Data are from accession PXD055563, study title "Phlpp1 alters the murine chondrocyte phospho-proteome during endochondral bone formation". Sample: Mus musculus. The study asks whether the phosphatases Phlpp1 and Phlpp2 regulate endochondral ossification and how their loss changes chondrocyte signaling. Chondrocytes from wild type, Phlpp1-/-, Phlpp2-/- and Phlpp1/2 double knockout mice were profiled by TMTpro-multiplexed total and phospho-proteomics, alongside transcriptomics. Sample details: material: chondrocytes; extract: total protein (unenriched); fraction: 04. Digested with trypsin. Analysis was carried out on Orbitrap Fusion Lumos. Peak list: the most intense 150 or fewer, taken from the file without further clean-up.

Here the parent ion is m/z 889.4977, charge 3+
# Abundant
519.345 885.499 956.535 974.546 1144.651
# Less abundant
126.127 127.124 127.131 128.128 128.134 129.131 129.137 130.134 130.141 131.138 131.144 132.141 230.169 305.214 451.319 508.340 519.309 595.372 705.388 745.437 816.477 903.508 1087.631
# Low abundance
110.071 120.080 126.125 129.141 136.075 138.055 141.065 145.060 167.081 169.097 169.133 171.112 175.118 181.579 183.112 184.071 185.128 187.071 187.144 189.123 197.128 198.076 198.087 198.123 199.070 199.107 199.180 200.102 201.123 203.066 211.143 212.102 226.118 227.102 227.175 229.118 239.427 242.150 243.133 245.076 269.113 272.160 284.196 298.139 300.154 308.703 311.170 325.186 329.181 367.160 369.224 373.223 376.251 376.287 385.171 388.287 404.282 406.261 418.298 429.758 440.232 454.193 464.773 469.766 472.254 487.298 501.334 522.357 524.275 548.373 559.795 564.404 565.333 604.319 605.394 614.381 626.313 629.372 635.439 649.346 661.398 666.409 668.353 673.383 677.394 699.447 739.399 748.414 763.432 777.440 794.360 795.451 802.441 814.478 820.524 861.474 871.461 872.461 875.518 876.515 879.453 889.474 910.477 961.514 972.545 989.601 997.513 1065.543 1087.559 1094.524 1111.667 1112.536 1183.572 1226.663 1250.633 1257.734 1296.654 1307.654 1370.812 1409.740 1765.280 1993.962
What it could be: {"(+304.21)-TIPEASALGLILADSDEASGK(+304.21)": "firm"}
Chemical formula: C104[13C]14H198N24[15N]4O40; Monoisotopic mass: 2665.4671 Da; Error: +1.6 ppm; Share of listed intensity explained: 73%; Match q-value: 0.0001; Organism: Mus musculus; Observed mass: 2665.471 Da
Annotated peaks: 126.13 (reporter ion); 126.13 (reporter ion); 127.12 (reporter ion); 127.13 (reporter ion); 128.13 (reporter ion); 128.13 (reporter ion); 129.13 (reporter ion); 129.14 (reporter ion); 129.14 (reporter ion); 130.13 (reporter ion); 130.14 (reporter ion); 131.14 (reporter ion); 131.14 (reporter ion); 132.14 (reporter ion); 145.06 (int SG); 171.11 (int LG); 185.13 (int AL); 187.07 (int AD); 199.11 (int PE-CO); 199.18 (int LI-CO); 203.07 (int DS); 211.14 (int IP); 227.10 (int PE); 227.18 (int LI); 242.15 (int ALG); 245.08 (int DE); 272.16 (int SAL); 284.20 (int LGL); 298.14 (int PEA); 300.15 (int LAD); 305.21 (tag ion); 329.18 (int SALG); 385.17 (int PEAS); 406.26 (b1); 451.32 (y1); 501.33 (b2-H2O); 508.34 (y2); 519.35 (b2); 595.37 (y3); 666.41 (y4); 745.44 (b4); 777.44 (y5-H2O); 795.45 (y5); 816.48 (b5); 875.52 (a6); 885.50 (b6-H2O); 903.51 (b6); 910.48 (y6); 956.54 (b7-H2O); 961.51 (y17 2+); 974.55 (b7); 997.51 (y7); 1087.63 (b8); 1094.52 (y8-H2O); 1112.54 (y8); 1144.65 (b9); 1183.57 (y9); 1257.73 (b10); 1296.65 (y10); 1370.81 (b11); 1409.74 (y11)